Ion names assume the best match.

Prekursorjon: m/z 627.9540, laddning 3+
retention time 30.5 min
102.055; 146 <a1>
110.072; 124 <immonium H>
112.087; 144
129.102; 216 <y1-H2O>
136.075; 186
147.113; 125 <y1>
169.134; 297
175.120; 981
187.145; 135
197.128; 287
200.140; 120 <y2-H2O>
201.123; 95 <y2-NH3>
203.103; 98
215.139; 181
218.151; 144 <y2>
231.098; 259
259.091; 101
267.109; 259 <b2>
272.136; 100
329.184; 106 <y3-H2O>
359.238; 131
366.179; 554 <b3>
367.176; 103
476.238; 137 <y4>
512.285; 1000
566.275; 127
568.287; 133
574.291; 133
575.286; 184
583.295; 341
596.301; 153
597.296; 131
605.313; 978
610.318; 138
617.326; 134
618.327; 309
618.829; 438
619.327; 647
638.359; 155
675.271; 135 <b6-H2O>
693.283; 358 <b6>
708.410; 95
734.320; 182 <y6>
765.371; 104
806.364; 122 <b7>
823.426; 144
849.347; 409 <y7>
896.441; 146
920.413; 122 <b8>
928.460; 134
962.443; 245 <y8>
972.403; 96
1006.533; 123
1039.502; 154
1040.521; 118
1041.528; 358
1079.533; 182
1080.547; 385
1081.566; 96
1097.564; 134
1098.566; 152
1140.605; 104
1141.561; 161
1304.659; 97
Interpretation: EHVPDDINLDEEEEAK
Match probability: 99%
PTMs: none | Chemical formula: C78H120N20O34 | Precursor error: +6.7 ppm | Protein's organism: Saccharomyces cerevisiae | Precursor neutral mass: 1880.840 Da

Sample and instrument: Sample from Saccharomyces cerevisiae. Sample conditions: material: mitochondria; genotype: wild type; method: Orbitrap Exploris 480, DDA positive mode. Digestion enzyme: trypsin. Ions fragmented via HCD.